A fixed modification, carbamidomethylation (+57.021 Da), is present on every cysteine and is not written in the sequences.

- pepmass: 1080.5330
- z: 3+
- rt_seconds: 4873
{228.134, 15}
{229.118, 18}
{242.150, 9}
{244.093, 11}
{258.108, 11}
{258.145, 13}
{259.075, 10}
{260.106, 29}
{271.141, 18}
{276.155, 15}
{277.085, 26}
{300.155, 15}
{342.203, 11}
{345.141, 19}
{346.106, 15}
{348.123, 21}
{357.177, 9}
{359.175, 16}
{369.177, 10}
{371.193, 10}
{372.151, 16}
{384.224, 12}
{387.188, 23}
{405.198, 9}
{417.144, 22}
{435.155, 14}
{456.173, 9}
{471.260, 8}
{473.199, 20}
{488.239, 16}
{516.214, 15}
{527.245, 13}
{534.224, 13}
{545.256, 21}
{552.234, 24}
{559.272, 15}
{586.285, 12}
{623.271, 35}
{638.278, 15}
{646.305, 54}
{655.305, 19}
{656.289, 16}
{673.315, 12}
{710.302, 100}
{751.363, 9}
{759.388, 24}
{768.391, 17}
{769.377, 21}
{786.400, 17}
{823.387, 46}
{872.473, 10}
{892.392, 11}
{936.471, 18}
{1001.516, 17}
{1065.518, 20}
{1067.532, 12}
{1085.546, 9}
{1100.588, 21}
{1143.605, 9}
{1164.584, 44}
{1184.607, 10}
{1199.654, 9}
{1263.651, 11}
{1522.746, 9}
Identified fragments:
276.155  y2
405.198  y3
552.234  y4
623.271  y5
710.302  y6
823.387  y7
936.471  y8
1065.518  y9
1164.584  y10
1263.651  y11
1522.746  y13
545.256  b5
673.315  b6
786.400  b7
1085.546  b10
1184.607  b11
258.145  y2-H2O
387.188  y3-H2O
488.239  y4-CH4SO
534.224  y4-H2O
559.272  y5-CH4SO
646.305  y6-CH4SO
759.388  y7-CH4SO
872.473  y8-CH4SO
1001.516  y9-CH4SO
1100.588  y10-CH4SO
1199.654  y11-CH4SO
527.245  b5-H2O
655.305  b6-H2O
656.289  b6-NH3
768.391  b7-H2O
769.377  b7-NH3
1067.532  b10-H2O
228.134  int QV
229.118  int LD
242.150  int QI
244.093  int NE
258.108  int EQ
259.075  int EM[Oxidation]-H2O
260.106  int MQ
277.085  int EM[Oxidation]
300.155  int LDA
342.203  int ILD
345.141  int TNE
348.123  int AEM[Oxidation]
357.177  int DAVA
359.175  int VMQ
371.193  int EQI
372.151  int NEQ
435.155  int AEM[Oxidation]S
473.199  int TNEQ
Peptide call: SITNEQILDAVAEM[Oxidation]SVMQVVELISAM[Oxidation]EEK (high); SITNEQILDAVAEMSVM[Oxidation]QVVELISAM[Oxidation]EEK (very low)
Too few site-determining ions to place the modification firmly.
Molecular formula: C136H231N33O51S3 | Theoretical neutral mass: 3238.5659 Da | Precursor mass error: +3.5 ppm | Backbone bonds with an ion: 16 of 28 | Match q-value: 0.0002 | Protein: Large ribosomal subunit protein bL12 (rplL, A0A191W0Z4) | Residues: 2-30 | Protein's organism: Vibrio anguillarum

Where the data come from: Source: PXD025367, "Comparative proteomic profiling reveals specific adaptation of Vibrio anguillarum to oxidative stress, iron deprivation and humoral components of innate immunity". Sampled organism(s): Vibrio anguillarum. Enzymatic digestion was performed using trypsin. Acquisition details: instrument Q Exactive, fragmentation HCD.